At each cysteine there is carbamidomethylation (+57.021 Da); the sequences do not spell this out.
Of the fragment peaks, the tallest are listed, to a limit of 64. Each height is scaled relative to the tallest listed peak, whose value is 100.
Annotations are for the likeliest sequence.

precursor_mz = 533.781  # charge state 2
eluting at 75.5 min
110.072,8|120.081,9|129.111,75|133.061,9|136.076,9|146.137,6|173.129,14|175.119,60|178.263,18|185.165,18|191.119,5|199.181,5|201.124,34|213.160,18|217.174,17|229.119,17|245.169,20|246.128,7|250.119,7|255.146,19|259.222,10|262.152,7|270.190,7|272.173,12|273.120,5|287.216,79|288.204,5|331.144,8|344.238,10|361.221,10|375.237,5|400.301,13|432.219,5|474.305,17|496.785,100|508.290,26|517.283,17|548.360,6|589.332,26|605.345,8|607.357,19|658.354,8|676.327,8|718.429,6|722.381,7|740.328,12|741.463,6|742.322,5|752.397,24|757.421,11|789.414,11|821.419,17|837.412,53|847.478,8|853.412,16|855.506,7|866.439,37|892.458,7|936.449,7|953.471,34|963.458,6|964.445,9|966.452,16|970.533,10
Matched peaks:
y1 +R	175.119
y2 +S	262.152
y3 +V	361.221
y4 +L	474.305
y5 +D	589.332
y6 +Y	752.397
y7 +N	866.439
y8 +S	953.471
b2 +LS	201.124
y8-NH3	936.449
a2	173.129
imm Y	136.076
Assignment: LSNYDLVSR
How sure: 0.99
Other candidates: none close
Chemical formula: C46H75N13O16; Explained intensity: 25%; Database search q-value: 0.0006; Source protein: Probable peptidyl-prolyl cis-trans isomerase protein (RHE_CH01451, Q2KA82); Taxon: Rhizobium etli; Observed mass: 1065.547 Da; Residues the ladder does not order: none

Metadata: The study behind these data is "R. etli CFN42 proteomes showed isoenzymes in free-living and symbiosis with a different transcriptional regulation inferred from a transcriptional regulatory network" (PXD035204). Origin (species): Rhizobium etli CFN 42. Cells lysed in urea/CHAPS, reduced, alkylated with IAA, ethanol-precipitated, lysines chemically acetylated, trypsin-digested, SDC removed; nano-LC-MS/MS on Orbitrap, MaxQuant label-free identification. Recorded for this sample: strain: CFN42; material: free-living cells; setting: free-living culture; time: 6 h growth; medium: minimal medium with ammonium chloride and succinate. Protein digestion was performed with trypsin. The peptide ions were fragmented by HCD; the mass spectrometer was LTQ.